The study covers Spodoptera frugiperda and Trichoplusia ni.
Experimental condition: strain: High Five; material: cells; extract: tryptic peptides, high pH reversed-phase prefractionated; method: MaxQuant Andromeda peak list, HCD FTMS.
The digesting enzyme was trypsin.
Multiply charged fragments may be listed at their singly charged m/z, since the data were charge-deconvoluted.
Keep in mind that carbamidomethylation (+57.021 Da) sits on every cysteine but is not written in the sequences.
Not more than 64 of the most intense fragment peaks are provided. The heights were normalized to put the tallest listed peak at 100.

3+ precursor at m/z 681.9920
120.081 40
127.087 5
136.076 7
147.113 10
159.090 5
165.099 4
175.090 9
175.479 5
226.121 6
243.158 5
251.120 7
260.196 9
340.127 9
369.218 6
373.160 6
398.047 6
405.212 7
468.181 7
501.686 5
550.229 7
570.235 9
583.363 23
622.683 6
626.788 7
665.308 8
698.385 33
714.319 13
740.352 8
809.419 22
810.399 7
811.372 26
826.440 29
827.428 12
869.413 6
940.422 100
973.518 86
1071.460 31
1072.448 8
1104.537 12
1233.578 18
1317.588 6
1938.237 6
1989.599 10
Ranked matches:
  AMEHTIQEMFQDSHVLK (very high)
PTMs: none | Formula: C88H138N24O28S2 | Precursor mass error: -0.6 ppm | Share of listed intensity explained: 75% | Bond coverage: 9 of 16 | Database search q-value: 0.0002 | Protein: Uncharacterized protein LOC113494126 isoform X1 (LOC113494126, A0A7E5VIJ3) | Position in protein: 515-531 | Precursor neutral mass: 2042.954 Da | Residues whose order the peaks leave open: A1-T5, I6-Q7, S13-V15
Peaks accounted for: b8 = 940.422, y8 = 973.518, immonium F = 120.081, y6 = 698.385, b9 = 1071.460, y7 = 826.440, b7 = 811.372, y5 = 583.363, y7-NH3 = 809.419, y10 = 1233.578, y9 = 1104.537, y1 = 147.113, y2 = 260.196, b5 = 570.235, a2 = 175.090, int. DSH = 340.127, b6-H2O = 665.308, y7-NH3++ = 405.212, int. QDSH = 468.181